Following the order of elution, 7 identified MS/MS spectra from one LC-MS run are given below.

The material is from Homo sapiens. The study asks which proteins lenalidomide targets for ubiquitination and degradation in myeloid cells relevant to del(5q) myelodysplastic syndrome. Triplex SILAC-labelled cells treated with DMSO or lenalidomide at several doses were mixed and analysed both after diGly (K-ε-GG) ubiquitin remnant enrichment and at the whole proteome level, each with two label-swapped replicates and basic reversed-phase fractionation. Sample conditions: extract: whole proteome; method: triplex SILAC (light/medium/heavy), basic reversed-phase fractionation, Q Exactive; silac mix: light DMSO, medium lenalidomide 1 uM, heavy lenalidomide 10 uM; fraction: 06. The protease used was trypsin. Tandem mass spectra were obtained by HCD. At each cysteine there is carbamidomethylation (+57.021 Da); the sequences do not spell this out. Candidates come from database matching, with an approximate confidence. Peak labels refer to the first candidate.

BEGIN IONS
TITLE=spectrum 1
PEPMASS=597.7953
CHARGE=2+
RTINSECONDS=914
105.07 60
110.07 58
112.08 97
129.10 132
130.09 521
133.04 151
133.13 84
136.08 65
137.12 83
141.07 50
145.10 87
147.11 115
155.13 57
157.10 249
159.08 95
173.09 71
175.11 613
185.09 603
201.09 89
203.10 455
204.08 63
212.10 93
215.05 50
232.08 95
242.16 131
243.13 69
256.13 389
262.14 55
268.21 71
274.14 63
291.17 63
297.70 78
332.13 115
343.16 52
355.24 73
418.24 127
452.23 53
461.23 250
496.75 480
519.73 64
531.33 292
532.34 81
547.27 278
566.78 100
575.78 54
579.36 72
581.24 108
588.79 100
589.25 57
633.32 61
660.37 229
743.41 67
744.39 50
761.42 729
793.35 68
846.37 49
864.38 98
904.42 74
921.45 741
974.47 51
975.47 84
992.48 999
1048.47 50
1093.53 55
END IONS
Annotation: y(1) +K 147.11 | y(2) +D 262.14 | y(3) +R 418.24 | y(4) +L 531.33 | y(5) +E 660.37 | y(6) +T 761.42 | y(7) +C 921.45 | y(7)²⁺ 461.23 | y(8) +A 992.48 | y(8)²⁺ 496.75 | y(9) +T 1093.53 | y(9)²⁺ 547.27 | b(2) +TT 203.10 | b(3) +A 274.14 | b(9) 1048.47 | y(1)-H2O 129.10 | y(1)-NH3 130.09 | y(6)-H2O 743.41 | y(6)-NH3 744.39 | y(7)-NH3 904.42 | y(7)-H2O²⁺ 452.23 | y(8)-H2O 974.47 | b(2)-H2O 185.09 | b(3)-H2O 256.13 | a(2) 175.11 | p-H2O²⁺ 588.79 | int(TA-CO) 145.10 | int(TA) 173.09 | int(AC-CO) 204.08 | int(AC) 232.08 | int(EL) 243.13 | imm C(cam) 133.04
Top candidate: TTACTELRDK
P(correct): 0.99
Formula: C47H83N15O19S
Monoisotopic mass: 1193.5710 Da
Explained intensity: 76%
Protein: ATPase family AAA domain-containing protein 2 (ATAD2, Q6PL18)

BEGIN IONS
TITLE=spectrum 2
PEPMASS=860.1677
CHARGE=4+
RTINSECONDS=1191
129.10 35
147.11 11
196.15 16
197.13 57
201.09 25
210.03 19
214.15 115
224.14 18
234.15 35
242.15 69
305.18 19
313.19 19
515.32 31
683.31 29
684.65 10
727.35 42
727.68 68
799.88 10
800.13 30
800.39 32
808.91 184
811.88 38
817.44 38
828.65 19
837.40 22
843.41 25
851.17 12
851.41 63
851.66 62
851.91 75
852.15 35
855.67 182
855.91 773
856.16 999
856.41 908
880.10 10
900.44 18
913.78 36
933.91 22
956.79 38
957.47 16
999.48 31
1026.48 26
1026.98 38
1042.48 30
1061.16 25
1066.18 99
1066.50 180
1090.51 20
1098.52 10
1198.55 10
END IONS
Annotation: y(1) +K 147.11 | y(2) +S 234.15 | y(3) +A 305.18 | y(12)²⁺ 683.31 | y(14)²⁺ +KE 811.88 | y(16)²⁺ +ED 933.91 | y(18)²⁺ +GK 1026.48 | y(18)³⁺ 684.65 | y(19)²⁺ +K 1090.51 | y(19)³⁺ 727.35 | y(21)²⁺ +TD 1198.55 | y(26)³⁺ 999.48 | y(27)³⁺ +E 1042.48 | y(28)³⁺ +A 1066.18 | y(28)⁴⁺ 799.88 | b(2) +QL 242.15 | b(3) +A 313.19 | y(1)-H2O 129.10 | b(2)-H2O 224.14 | a(2) 214.15 | p-H2O⁴⁺ 855.67 | p-NH3⁴⁺ 855.91 | y(19)³⁺ isotope 727.68 | y(28)⁴⁺ isotope 800.13 | p-NH3⁴⁺ isotope 856.16 | p-NH3⁴⁺ 2nd isotope 856.41 | y(18)²⁺ isotope 1026.98
Top candidate: QLAEEETKITDKGKEDKENRDQSAQCTASK
P(correct): 0.90
Formula: C138H233N43O57S
Monoisotopic mass: 3436.6376 Da
Explained intensity: 78%
Protein: E3 ubiquitin-protein ligase HUWE1 (HUWE1, Q7Z6Z7)

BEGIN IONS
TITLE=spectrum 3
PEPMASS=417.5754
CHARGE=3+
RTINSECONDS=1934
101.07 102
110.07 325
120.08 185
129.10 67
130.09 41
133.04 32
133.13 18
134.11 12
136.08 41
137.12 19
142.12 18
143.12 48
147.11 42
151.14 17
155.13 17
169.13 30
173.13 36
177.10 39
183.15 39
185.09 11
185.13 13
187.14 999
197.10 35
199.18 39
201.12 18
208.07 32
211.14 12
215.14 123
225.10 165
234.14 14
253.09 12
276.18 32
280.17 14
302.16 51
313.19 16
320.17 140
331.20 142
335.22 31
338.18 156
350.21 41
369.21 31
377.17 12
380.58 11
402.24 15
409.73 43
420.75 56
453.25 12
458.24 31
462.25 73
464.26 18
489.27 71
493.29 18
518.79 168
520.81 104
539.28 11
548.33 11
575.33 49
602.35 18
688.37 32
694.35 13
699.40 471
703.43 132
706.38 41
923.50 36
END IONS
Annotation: y(1) +K 147.11 | y(2) +S 234.14 | y(3) +P 331.20 | y(4) +A 402.24 | y(5) +S 489.27 | y(6) +I 602.35 | y(7) +P 699.40 | y(7)²⁺ 350.21 | y(9) +SH 923.50 | y(9)²⁺ 462.25 | y(10)²⁺ +I 518.79 | y(11)²⁺ +L 575.33 | b(2) +TL 215.14 | y(1)-H2O 129.10 | y(1)-NH3 130.09 | y(3)-H2O 313.19 | y(8)-H2O²⁺ 409.73 | y(9)-H2O²⁺ 453.25 | a(2) 187.14 | int(IS-CO) 173.13 | int(PI-CO) 183.15 | int(PS) 185.09 | int(SH-CO) 197.10 | int(IS) 201.12 | int(PI) 211.14 | int(SH) 225.10 | int(ISH-H2O) 320.17 | int(ISH) 338.18 | int(PISA) 369.21 | imm H 110.07
Top candidate: TLISHPISAPSK
P(correct): 0.99
Formula: C56H95N15O17
Monoisotopic mass: 1249.7030 Da
Explained intensity: 73%
Protein: Polycomb protein SCMH1 (SCMH1, Q96GD3)

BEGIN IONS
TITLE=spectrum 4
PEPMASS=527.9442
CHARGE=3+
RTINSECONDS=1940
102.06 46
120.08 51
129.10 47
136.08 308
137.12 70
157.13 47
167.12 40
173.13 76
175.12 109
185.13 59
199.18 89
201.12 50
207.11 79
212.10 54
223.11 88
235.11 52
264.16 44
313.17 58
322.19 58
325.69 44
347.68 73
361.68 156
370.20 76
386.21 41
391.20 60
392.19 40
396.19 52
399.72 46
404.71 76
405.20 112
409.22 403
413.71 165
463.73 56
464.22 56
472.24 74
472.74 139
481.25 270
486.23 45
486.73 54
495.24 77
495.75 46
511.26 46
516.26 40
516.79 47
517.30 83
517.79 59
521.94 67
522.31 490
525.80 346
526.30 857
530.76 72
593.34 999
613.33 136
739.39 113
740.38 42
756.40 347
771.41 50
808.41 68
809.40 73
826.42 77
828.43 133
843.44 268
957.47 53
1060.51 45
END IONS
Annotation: y(1) +R 175.12 | y(2) +F 322.19 | y(3) +S 409.22 | y(4) +I 522.31 | y(5) +A 593.34 | y(6) +Y 756.40 | y(7) +S 843.44 | y(8) +N 957.47 | b(5)²⁺ 313.17 | b(6) +N 739.39 | b(6)²⁺ 370.20 | b(7) +S 826.42 | b(7)²⁺ 413.71 | b(8)²⁺ +Y 495.24 | b(9) +A 1060.51 | b(9)²⁺ 530.76 | y(3)-NH3 392.19 | b(4)-NH3 511.26 | b(6)-NH3²⁺ 361.68 | b(7)-H2O 808.41 | b(7)-H2O²⁺ 404.71 | b(7)-NH3²⁺ 405.20 | b(8)-H2O²⁺ 486.23 | b(8)-NH3²⁺ 486.73 | p-H2O³⁺ 521.94 | int(AI-CO) 157.13 | int(IS-CO) 173.13 | int(AI) 185.13 | int(IS) 201.12 | int(YA-CO) 207.11 | int(PN) 212.10 | int(YA) 235.11 | imm E 102.06 | imm F 120.08 | imm Y 136.08
Top candidate: KRNEPNSYAISFR
P(correct): 0.99
Formula: C69H108N22O21
Monoisotopic mass: 1580.8059 Da
Explained intensity: 60%
Protein: 1-phosphatidylinositol 4,5-bisphosphate phosphodiesterase gamma-1 (PLCG1, P19174)

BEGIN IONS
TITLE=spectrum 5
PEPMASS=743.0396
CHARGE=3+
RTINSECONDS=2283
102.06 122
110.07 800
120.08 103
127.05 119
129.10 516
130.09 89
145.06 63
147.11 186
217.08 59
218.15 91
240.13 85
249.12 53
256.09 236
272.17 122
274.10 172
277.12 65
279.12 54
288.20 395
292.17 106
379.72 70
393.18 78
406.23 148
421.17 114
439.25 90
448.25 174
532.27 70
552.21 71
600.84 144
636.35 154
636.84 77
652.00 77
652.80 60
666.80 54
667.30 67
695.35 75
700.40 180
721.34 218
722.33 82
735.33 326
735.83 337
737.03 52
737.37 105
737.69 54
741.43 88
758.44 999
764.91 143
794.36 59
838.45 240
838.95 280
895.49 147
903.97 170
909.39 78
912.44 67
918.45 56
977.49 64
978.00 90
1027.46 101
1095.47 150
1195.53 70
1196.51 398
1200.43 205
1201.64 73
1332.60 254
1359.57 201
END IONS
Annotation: y(1) +K 147.11 | y(2) +A 218.15 | y(4) +ST 406.23 | y(8) 758.44 | y(8)²⁺ 379.72 | y(9) +H 895.49 | y(9)²⁺ 448.25 | y(13)²⁺ 636.35 | y(14)²⁺ +K 700.40 | y(15)²⁺ +E 764.91 | y(16)²⁺ +F 838.45 | y(17)²⁺ +M 903.97 | y(18)²⁺ +F 977.49 | y(18)³⁺ 652.00 | b(2) +GS 145.06 | b(3) +E 274.10 | b(4) +F 421.17 | b(5) +M 552.21 | b(9) 1027.46 | b(11) +PA 1195.53 | b(12) +H 1332.60 | b(12)²⁺ 666.80 | b(13)²⁺ +H 735.33 | y(1)-H2O 129.10 | y(1)-NH3 130.09 | y(9)-H2O²⁺ 439.25 | b(2)-H2O 127.05 | b(3)-H2O 256.09 | a(4) 393.18 | p-H2O³⁺ 737.03 | p-NH3³⁺ 737.37 | int(SE) 217.08 | int(APA) 240.13 | int(EF-CO) 249.12 | int(EF) 277.12 | int(FM) 279.12 | imm E 102.06 | imm H 110.07 | imm F 120.08 | b(12)²⁺ isotope 667.30 | b(13)²⁺ isotope 735.83 | y(16)²⁺ isotope 838.95 | y(18)²⁺ isotope 978.00
Top candidate: GSEFMFEKAPAHHPAAISTAK
P(correct): 0.99
Formula: C100H151N27O29S
Monoisotopic mass: 2226.0892 Da
Explained intensity: 73%
Protein: RRP12-like protein (RRP12, Q5JTH9)

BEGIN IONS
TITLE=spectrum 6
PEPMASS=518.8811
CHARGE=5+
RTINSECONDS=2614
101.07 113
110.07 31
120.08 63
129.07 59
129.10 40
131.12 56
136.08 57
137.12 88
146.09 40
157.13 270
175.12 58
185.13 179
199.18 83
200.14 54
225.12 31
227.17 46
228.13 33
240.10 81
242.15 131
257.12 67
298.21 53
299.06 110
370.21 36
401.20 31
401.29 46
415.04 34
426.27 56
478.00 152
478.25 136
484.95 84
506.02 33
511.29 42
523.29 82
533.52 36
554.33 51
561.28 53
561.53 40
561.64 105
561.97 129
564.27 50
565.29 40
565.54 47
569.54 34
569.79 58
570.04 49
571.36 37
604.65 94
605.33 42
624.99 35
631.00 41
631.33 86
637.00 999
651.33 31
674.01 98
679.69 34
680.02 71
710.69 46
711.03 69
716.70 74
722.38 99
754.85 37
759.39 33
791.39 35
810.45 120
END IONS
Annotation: y(1) +R 175.12 | y(3) +LI 401.29 | y(12)³⁺ 484.95 | y(13)³⁺ +D 523.29 | y(14)³⁺ +D 561.64 | y(15)³⁺ +E 604.65 | y(16)³⁺ +P 637.00 | y(17)³⁺ +Q 679.69 | y(18)³⁺ +Q 722.38 | b(2) +AL 185.13 | b(3) +L 298.21 | b(4) +Q 426.27 | b(5) +Q 554.33 | b(15)³⁺ 565.29 | a(2) 157.13 | int(LL-CO) 199.18 | int(LL) 227.17 | int(LQ) 242.15 | int(QQ) 257.12 | int(LQQ) 370.21 | imm Q 101.07 | y(14)³⁺ isotope 561.97 | y(17)³⁺ isotope 680.02
Top candidate: ALLQQQPEDDSKRSPRPQDLIR
P(correct): 0.99
Formula: C109H184N36O37
Monoisotopic mass: 2589.3623 Da
Explained intensity: 56%
Protein: Signal recognition particle subunit SRP68 (SRP68, Q9UHB9)

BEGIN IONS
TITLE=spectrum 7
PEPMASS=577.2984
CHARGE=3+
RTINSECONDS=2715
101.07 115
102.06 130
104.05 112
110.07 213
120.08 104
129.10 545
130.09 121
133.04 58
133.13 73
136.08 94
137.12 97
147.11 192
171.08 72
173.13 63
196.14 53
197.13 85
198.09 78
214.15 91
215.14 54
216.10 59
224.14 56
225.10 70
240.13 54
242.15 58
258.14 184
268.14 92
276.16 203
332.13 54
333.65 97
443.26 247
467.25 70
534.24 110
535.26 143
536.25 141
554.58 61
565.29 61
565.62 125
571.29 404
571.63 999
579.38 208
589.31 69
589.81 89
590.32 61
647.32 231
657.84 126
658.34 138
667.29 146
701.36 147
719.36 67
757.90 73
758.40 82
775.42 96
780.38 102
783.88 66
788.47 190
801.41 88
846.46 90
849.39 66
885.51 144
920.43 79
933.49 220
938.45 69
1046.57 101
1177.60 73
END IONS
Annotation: y(1) +K 147.11 | y(2) +E 276.16 | y(4) +EE 534.24 | y(5) +L 647.32 | y(6) +K 775.42 | y(7) +A 846.46 | y(8) +S 933.49 | y(8)²⁺ 467.25 | y(9) +L 1046.57 | y(10) +M 1177.60 | y(10)²⁺ 589.31 | y(11)²⁺ +H 657.84 | y(12)²⁺ +S 701.36 | y(13)²⁺ +L 757.90 | y(14)²⁺ +S 801.41 | b(2) +QS 216.10 | y(1)-H2O 129.10 | y(1)-NH3 130.09 | y(2)-H2O 258.14 | y(6)-NH3 758.40 | b(2)-H2O 198.09 | b(5)-H2O 535.26 | b(5)-NH3 536.25 | b(5)-H2O²⁺ 268.14 | b(6)-NH3 667.29 | b(6)-H2O²⁺ 333.65 | b(7)-NH3 780.38 | b(9)-NH3 938.45 | b(11)-NH3²⁺ 590.32 | b(13)-NH3²⁺ 719.36 | b(14)-NH3²⁺ 783.88 | a(1) 101.07 | p-H2O³⁺ 571.29 | p-NH3³⁺ 571.63 | int(SH) 225.10 | imm E 102.06 | imm M 104.05 | imm H 110.07 | y(10)²⁺ isotope 589.81 | y(11)²⁺ isotope 658.34
Top candidate: QSLSHMLSAKLEEEK
P(correct): 0.99
Formula: C73H124N20O26S
Monoisotopic mass: 1728.8716 Da
Explained intensity: 73%
Protein: Coatomer subunit beta (COPB1, P53618)